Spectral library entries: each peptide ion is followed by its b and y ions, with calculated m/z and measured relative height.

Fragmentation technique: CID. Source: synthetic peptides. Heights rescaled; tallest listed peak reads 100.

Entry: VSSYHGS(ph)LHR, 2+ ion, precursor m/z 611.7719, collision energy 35
#1 175.119	6 y1
#2 274.140	1 b3
#3 312.178	12 y2
#4 393.674	8 y6++
#5 425.262	15 y3
#6 437.203	2 b4
#7 456.187	2 b8++
#8 475.206	17 y7++
#9 518.722	100 y8++
#10 524.716	2 b9++
#11 574.262	29 b5
#12 592.260	7 y4
#13 631.283	5 b6
#14 649.282	18 y5
#15 786.341	17 y6
#16 798.282	3 b7
#17 911.366	1 b8
#18 949.404	3 y7
#19 1036.436	2 y8
#20 1048.425	12 b9

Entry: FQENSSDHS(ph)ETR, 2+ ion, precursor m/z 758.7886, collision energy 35
#1 276.167	100 y2
#2 405.209	37 y3
#3 412.650	1 y6++
#4 456.166	2 y7++
#5 499.682	4 y8++
#6 519.220	13 b4
#7 556.688	10 b9++
#8 572.208	68 y4
#9 606.252	14 b5
#10 621.209	22 b10++
#11 671.733	1 b11++
#12 685.254	4 y11++
#13 693.284	43 b6
#14 709.266	33 y5
#15 808.311	31 b7
#16 824.293	15 y6
#17 911.325	28 y7
#18 945.370	29 b8
#19 998.357	25 y8
#20 1112.368	34 b9
#21 1241.411	27 b10
#22 1342.458	6 b11

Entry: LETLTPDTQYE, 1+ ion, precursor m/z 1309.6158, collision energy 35
#1 540.230	3 y4
#2 558.313	2 b5
#3 752.310	100 y6
#4 770.393	3 b7
#5 853.357	37 y7
#6 871.441	4 b8
#7 966.441	6 y8
#8 999.499	14 b9
#9 1067.489	14 y9
#10 1162.563	24 b10

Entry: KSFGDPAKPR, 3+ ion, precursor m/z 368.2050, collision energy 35
#1 272.172	3 y2
#2 284.682	100 y5++
#3 400.267	3 y3
#4 444.240	6 y8++
#5 471.304	2 y4
#6 487.756	36 y9++
#7 535.251	20 b5
#8 568.357	2 y5

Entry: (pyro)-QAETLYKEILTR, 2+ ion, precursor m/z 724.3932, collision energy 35
#1 276.167	5 y2
#2 312.119	4 b3
#3 380.240	2 y6++
#4 389.251	13 y3
#5 413.167	28 b4
#6 461.771	8 y7++
#7 502.335	34 y4
#8 518.313	8 y8++
#9 526.251	12 b5
#10 568.837	41 y9++
#11 631.377	62 y5
#12 633.359	4 y10++
#13 689.314	5 b6
#14 759.472	75 y6
#15 922.536	100 y7
#16 946.452	12 b8
#17 1035.620	16 y8
#18 1059.536	7 b9
#19 1136.667	2 y9
#20 1172.620	1 b10
#21 1273.667	1 b11

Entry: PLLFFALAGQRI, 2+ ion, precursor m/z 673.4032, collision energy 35
#1 211.144	7 b2
#2 288.203	5 y2
#3 324.228	11 b3
#4 329.206	1 y6++
#5 364.724	3 y7++
#6 416.262	6 y3
#7 438.259	11 y8++
#8 471.297	11 b4
#9 473.283	47 y4
#10 511.793	2 y9++
#11 544.320	43 y5
#12 568.335	5 y10++
#13 607.856	100 b11++
#14 618.365	16 b5
#15 624.877	4 y11++
#16 657.404	15 y6
#17 689.402	20 b6
#18 728.441	30 y7
#19 802.486	23 b7
#20 873.523	33 b8
#21 875.510	34 y8
#22 930.545	7 b9
#23 1022.578	26 y9
#24 1058.603	7 b10
#25 1135.662	20 y10
#26 1214.704	7 b11
#27 1248.746	2 y11

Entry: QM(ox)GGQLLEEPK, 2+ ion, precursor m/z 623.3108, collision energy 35
#1 244.166	21 y2
#2 373.208	25 y3
#3 502.251	46 y4
#4 615.335	100 y5
#5 728.419	38 y6
#6 856.477	25 y7
#7 970.520	25 y9
#8 1002.456	8 b9

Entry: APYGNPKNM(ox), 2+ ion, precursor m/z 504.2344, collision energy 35
#1 166.053	5 y1
#2 169.097	7 b2
#3 280.096	19 y2
#4 310.147	3 y5++
#5 332.160	14 b3
#6 338.658	5 y6++
#7 389.182	14 b4
#8 408.191	7 y3
#9 420.189	25 y7++
#10 421.711	3 b8++
#11 468.716	100 y8++
#12 600.278	2 b6
#13 619.287	16 y5
#14 676.308	40 y6
#15 728.373	15 b7
#16 839.372	35 y7
#17 842.416	8 b8

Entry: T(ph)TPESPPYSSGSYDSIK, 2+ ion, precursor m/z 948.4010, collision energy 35
#1 347.229	6 y3
#2 462.256	6 y4
#3 553.754	1 y10++
#4 596.196	2 b5
#5 625.319	4 y5
#6 650.806	11 y12++
#7 693.249	1 b6
#8 694.322	2 y13++
#9 712.351	10 y6
#10 758.844	2 y14++
#11 769.373	9 y7
#12 790.302	2 b7
#13 807.370	100 y15++
#14 856.405	11 y8
#15 857.894	15 y16++
#16 1106.500	2 y10
#17 1203.553	2 y11
#18 1271.483	1 b12
#19 1300.606	37 y12
#20 1387.638	8 y13
#21 1516.680	2 y14
#22 1613.733	4 y15